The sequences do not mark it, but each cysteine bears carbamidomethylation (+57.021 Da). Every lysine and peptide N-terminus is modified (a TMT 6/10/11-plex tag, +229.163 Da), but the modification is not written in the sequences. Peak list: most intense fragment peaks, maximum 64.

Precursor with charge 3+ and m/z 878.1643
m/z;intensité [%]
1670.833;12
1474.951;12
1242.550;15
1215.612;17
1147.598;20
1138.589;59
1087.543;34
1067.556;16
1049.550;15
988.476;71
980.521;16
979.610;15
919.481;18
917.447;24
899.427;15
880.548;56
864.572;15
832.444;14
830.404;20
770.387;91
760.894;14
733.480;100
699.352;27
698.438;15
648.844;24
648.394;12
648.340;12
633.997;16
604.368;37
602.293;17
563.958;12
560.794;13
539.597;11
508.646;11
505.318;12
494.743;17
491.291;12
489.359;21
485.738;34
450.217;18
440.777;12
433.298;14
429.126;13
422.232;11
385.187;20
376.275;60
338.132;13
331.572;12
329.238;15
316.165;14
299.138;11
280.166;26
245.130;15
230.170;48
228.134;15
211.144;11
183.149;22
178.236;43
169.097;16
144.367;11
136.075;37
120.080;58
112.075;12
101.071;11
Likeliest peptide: GEPDAAPLSAPAFSLVFPFLK
Assignment confidence: 99%
Other possibilities: nothing close
Intensity explained: 40%; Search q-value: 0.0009; Protein: TOG domain-containing protein (GCN1, A0ABI7ZU50); Protein positions: 1010-1030; Organism: Felis catus; Residues whose order the peaks leave open: G1-A5, P7-L8, P11-L15, P18-F19
Explained peaks: 120.080 [imm(F)]; 230.170 [whole tag]; 316.165 [internal PAF]; 376.275 [y1+]; 440.777 [y5++]; 489.359 [y2+]; 699.352 [b5+]; 733.480 [y4+]; 770.387 [b6+]; 880.548 [y5+]; 979.610 [y6+]; 980.521 [b8+]; 1049.550 [b9-H2O+]; 1067.556 [b9+]; 1138.589 [b10+]

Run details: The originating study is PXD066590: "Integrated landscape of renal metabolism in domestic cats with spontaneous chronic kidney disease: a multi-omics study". Species of origin: Felis catus. Experimental condition: material: kidney cortex. Digestion of the proteins employed trypsin. What were the spectra measured on? Orbitrap Fusion Lumos.